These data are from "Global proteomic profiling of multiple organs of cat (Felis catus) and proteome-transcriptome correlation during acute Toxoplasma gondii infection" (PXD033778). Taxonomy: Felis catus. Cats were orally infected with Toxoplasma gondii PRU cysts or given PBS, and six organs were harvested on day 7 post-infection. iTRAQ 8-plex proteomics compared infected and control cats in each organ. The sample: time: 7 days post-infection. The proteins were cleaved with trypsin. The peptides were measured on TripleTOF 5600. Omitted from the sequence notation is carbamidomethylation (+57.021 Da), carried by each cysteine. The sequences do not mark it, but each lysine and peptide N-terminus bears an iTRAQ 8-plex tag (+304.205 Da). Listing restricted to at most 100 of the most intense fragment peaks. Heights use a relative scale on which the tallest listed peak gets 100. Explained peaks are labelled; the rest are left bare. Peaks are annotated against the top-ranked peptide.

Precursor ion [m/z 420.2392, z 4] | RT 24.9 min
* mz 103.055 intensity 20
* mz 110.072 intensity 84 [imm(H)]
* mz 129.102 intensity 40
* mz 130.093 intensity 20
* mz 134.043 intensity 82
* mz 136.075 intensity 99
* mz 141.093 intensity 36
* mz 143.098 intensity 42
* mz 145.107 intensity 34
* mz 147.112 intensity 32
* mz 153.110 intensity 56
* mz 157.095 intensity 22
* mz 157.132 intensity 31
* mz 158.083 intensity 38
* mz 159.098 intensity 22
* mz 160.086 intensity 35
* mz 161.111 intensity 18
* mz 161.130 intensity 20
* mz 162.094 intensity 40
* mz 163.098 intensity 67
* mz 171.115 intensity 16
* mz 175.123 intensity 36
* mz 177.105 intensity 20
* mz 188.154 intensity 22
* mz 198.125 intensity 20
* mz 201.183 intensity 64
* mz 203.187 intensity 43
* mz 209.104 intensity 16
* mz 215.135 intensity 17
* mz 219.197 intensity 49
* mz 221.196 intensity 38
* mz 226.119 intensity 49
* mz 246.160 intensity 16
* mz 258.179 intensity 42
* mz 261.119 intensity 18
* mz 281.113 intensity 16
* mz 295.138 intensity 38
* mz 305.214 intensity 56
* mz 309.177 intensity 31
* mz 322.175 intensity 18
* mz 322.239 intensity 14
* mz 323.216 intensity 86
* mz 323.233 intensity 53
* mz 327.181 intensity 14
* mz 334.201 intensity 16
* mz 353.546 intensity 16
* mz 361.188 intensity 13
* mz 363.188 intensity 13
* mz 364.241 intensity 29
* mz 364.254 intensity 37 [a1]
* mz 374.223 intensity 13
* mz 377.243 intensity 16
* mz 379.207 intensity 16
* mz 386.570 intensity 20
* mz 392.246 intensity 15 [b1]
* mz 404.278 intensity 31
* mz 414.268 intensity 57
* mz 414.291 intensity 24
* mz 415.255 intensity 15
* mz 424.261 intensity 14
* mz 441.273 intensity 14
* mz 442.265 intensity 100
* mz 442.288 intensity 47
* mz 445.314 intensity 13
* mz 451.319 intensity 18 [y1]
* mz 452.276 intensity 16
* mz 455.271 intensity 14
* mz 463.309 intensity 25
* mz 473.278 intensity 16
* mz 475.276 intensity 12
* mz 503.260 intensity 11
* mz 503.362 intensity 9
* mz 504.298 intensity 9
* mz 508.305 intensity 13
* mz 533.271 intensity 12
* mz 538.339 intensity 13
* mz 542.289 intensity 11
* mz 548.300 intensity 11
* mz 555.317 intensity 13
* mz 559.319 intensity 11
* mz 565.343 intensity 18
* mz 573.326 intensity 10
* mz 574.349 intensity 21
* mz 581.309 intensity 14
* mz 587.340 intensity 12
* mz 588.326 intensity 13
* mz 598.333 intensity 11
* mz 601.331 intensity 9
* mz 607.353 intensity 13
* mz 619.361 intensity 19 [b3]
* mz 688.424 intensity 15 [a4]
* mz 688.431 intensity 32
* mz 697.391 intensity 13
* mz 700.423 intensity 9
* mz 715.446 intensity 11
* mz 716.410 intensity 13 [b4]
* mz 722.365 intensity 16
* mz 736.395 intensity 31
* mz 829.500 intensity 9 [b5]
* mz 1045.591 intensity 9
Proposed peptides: {"SLNPLTCHK": "possible"}
Precursor neutral mass: 1676.928 Da